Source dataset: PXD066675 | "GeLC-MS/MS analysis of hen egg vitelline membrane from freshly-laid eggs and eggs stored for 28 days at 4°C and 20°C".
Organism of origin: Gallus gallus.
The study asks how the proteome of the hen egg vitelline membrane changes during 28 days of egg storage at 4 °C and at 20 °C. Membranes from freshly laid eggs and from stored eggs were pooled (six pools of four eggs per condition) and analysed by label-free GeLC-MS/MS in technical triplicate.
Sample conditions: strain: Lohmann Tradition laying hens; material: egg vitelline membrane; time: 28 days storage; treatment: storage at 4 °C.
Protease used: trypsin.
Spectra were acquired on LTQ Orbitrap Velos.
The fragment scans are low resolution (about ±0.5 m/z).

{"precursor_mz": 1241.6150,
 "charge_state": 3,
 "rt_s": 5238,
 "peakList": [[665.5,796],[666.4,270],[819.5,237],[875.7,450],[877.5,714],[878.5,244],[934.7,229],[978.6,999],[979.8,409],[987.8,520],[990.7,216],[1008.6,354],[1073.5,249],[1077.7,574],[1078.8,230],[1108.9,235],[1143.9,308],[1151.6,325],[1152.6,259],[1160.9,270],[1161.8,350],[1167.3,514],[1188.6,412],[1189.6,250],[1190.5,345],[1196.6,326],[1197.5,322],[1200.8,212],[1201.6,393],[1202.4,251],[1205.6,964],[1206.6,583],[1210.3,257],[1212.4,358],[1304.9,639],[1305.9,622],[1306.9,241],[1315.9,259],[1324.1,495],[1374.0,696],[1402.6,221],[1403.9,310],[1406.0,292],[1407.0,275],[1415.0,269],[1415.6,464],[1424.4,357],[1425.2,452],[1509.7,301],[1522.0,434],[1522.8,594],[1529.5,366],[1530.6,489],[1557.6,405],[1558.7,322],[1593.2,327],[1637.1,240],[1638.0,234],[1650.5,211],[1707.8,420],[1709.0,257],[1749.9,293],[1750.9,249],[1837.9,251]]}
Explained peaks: 665.5 = y5+; 877.5 = y7+; 978.6 = y8+; 1077.7 = y9+; 1205.6 = y10+; 1304.9 = y11+; 1403.9 = y12+; 1707.8 = y15+; 987.8 = y17++; 1143.9 = y21++; 1522.0 = y27++; 1557.6 = y28++; 1593.2 = y29++; 1167.3 = y32+++; 875.7 = b17++; 1008.6 = b19++; 1160.9 = b22++; 1210.3 = b23++; 1324.1 = b25++; 1637.1 = b31++; 1073.5 = b10-NH3+; 1415.0 = b27-H2O++; 1749.9 = b17+ or y32++; 666.4 = y5+ iso1; 878.5 = y7+ iso1; 1078.8 = y9+ iso1; 1206.6 = y10+ iso1; 1305.9 = y11+ iso1; 1709.0 = y15+ iso1
Possible sequences: {"HSSLNAAH(cam)NTVTFAAGLHEC(cam)GSVVQVTPDTLIYR": "outside chance", "H(cam)SSLNAAHNTVTFAAGLHEC(cam)GSVVQVTPDTLIYR": "outside chance"}
The doubt is over which residue is modified.